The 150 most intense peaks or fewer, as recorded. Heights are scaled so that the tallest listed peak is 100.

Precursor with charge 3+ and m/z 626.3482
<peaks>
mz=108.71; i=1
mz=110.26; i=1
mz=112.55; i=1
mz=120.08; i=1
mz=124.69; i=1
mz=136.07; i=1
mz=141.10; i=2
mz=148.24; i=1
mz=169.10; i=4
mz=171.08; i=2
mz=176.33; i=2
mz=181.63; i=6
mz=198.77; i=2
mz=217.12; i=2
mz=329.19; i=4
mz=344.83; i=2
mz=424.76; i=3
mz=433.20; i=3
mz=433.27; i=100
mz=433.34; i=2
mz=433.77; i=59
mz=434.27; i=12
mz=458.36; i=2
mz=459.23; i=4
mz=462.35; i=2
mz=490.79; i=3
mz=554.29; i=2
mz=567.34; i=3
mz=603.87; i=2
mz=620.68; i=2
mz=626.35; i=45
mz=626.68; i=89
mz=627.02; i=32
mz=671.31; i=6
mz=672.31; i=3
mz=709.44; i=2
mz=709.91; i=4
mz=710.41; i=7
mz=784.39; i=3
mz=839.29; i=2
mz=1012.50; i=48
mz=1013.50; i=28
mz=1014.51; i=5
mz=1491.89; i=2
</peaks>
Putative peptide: STNRPDILDPALVRPGR (0.90)
Molecular formula: C80H137N27O25
Calculated monoisotopic mass: 1876.0279 Da
Precursor mass error: -2.7 ppm
Bond coverage: 6 of 16
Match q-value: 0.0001
Residues the ladder does not order: S1-R4, P5-D6, P10-R14, P15-R17
Labelled peaks:
433.27  y(8)++
626.68  precursor+++ isotope
433.77  y(8)++ isotope
1012.50  b(9)
626.35  precursor+++
627.02  precursor+++ 2nd isotope
1013.50  b(9) isotope
434.27  y(8)++ 2nd isotope
710.41  y(13)++ isotope
671.31  b(6)
1014.51  b(9) 2nd isotope
459.23  b(4)
709.91  y(13)++
169.10  int. PA
329.19  y(3)
424.76  y(8)-NH3++
784.39  b(7)
672.31  b(6) isotope
490.79  y(9)++
567.34  y(5)-NH3
603.87  y(11)++
620.68  precursor-NH3+++
171.08  b(2)-H2O
141.10  int. PA-CO

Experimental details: The sample is from Arabidopsis thaliana. Sample conditions: genotype: DCS1 overexpression (YFP tag); treatment: immunoprecipitation bait DCS1 (YFP tag). Proteolysis was carried out with trypsin. The peptide ions were fragmented by HCD; the mass spectrometer was Orbitrap Fusion.